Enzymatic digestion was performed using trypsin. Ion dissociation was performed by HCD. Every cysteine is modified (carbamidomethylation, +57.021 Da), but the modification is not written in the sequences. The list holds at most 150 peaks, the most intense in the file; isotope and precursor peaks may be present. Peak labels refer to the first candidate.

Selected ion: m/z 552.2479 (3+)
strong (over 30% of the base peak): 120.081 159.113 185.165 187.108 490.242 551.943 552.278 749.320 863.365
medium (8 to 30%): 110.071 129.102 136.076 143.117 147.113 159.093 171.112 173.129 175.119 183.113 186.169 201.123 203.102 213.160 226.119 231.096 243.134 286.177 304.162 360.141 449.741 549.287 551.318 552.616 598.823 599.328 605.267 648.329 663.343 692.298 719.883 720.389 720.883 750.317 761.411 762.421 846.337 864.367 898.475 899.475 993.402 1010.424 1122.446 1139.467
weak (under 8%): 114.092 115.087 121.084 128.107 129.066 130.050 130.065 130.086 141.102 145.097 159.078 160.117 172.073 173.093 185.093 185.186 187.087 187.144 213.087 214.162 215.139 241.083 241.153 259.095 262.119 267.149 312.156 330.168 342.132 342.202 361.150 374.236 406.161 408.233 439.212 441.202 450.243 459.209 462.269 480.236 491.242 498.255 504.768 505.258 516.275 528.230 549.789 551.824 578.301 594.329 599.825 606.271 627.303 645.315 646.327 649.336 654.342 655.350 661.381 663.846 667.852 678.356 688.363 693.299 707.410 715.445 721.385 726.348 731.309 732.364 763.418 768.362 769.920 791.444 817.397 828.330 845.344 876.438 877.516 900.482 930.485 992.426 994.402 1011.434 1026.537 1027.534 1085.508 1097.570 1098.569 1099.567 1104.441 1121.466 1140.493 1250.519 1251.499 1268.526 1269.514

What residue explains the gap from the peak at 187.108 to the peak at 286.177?
The step is 99.069; valine (V) has residue mass 99.068 and matches it.

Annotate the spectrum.
159.113  a2
120.081  F immonium
749.320  y6
187.108  b2
863.365  y7
490.242  y3
605.267  y4
175.119  y1
231.096  int TE
846.337  y7-NH3
692.298  y5
1010.424  y8
201.123  int VT
203.102  int TE-CO
750.317  y6 13C
360.141  int TEE
173.129  int VT-CO
304.162  y2
1122.446  y9-NH3
993.402  y8-NH3
1139.467  y9
864.367  y7 13C
183.113  int VT-H2O
286.177  b3
159.093  W immonium
645.315  b6
992.426  y8-H2O
459.209  int VTEE
1011.434  y8 13C
1268.526  y10
491.242  y3 13C
259.095  int EE
121.084  F immonium 13C
312.156  int VTE-H2O
262.119  int FN
1121.466  y9-H2O
241.083  int EE-H2O
498.255  b5-H2O
606.271  y4 13C
1251.499  y10-NH3
160.117  a2 13C
213.087  int TE-H2O
627.303  b6-H2O
731.309  y6-H2O
1250.519  y10-H2O
172.073  int NG
342.132  int TEE-H2O
845.344  y7-H2O
994.402  y8-NH3 13C
330.168  int VTE
693.299  y5 13C
406.161  int EEF

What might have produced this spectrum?
SVVTEEFNGSDWER (0.99)

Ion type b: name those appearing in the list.
b2, b3 and b6.

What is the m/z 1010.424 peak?
m/z 1010.424 is due to y8, that is, the last 8 residues (FNGSDWER), charge 1+.